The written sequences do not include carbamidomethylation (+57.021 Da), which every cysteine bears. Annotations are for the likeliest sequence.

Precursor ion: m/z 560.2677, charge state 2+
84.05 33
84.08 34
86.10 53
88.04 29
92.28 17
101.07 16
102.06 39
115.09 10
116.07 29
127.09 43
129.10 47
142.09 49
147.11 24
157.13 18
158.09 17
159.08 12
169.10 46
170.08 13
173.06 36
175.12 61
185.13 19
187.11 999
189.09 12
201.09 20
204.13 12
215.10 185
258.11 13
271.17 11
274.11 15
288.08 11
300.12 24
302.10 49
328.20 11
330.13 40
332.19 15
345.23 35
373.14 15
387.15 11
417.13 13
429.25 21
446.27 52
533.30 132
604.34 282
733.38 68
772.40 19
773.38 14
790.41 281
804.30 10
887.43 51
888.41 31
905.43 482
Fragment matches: 175.12 is y1, 345.23 is y3, 446.27 is y4, 533.30 is y5, 604.34 is y6, 733.38 is y7, 790.41 is y8, 905.43 is y9, 215.10 is b2, 330.13 is b3, 387.15 is b4, 158.09 is y1-NH3, 271.17 is y2-NH3, 328.20 is y3-NH3, 429.25 is y4-NH3, 772.40 is y8-H2O, 773.38 is y8-NH3, 887.43 is y9-H2O, 888.41 is y9-NH3, 88.04 is a1, 187.11 is a2, 159.08 is internal-AS, 173.06 is internal-DG, 189.09 is internal-ST, 201.09 is internal-EA, 258.11 is internal-GEA, 302.10 is internal-DGE, 373.14 is internal-DGEA, 84.05 is immonium E-H2O, 86.10 is immonium L/I, 102.06 is immonium E
Candidate: DVDGEASTGLR - 99%
Elemental formula: C44H74N14O20
Error: +0.4 ppm
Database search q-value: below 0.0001

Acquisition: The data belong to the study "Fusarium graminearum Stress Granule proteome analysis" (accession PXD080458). The sample originates from Fusarium graminearum. Sample conditions: extract: stress granule-enriched fraction. enzyme=trypsin. Measured on Q Exactive.